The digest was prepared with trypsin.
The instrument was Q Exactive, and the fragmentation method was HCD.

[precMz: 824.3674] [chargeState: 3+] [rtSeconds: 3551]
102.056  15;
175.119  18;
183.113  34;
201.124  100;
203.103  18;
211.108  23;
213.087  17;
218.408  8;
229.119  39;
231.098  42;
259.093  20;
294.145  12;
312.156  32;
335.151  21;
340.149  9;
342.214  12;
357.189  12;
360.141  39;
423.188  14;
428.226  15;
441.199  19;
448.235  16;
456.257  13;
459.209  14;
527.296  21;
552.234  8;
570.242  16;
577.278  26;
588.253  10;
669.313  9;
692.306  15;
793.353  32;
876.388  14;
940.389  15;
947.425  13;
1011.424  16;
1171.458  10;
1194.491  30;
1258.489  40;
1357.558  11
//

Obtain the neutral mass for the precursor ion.
2470.080 Da, which is the difference m/z − 1.00728 multiplied by 3.

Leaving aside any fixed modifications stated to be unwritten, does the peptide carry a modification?
The answer is yes: a diglycine remnant of ubiquitin on K9, carbamidomethylation on C12, oxidation on M14 and carbamidomethylation on C19.

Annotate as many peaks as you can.
a_1 at 102.056; y_1 at 175.119; a_2 at 201.124; TE-CO internal at 203.103; b_2-H2O at 211.108; TE-H2O internal at 213.087; b_2 at 229.119; TE internal at 231.098; EE internal at 259.093; b_3-H2O at 312.156; y_2 at 335.151; K[+114.0429]V internal at 342.214; NK[+114.0429] internal at 357.189; TEE internal at 360.141; ANK[+114.0429] internal at 428.226; b_4-H2O at 441.199; y_3 at 448.235; NK[+114.0429]V internal at 456.257; b_4 at 459.209; VANK[+114.0429] internal at 527.296; b_5-H2O at 570.242; y_4 at 577.278; b_5 at 588.253; b_6-H2O at 669.313; y_5 at 692.306; y_6 at 793.353; y_7-CH4SO at 876.388; y_7 at 940.389; y_8-CH4SO at 947.425; y_8 at 1011.424; y_9 at 1171.458; y_10-CH4SO at 1194.491; y_10 at 1258.489; y_11 at 1357.558

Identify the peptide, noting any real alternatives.
EVTEEVANK[+114.0429]VSC[+57.0215]AM[+15.9949]TDEIC[+57.0215]R
Match probability: 0.99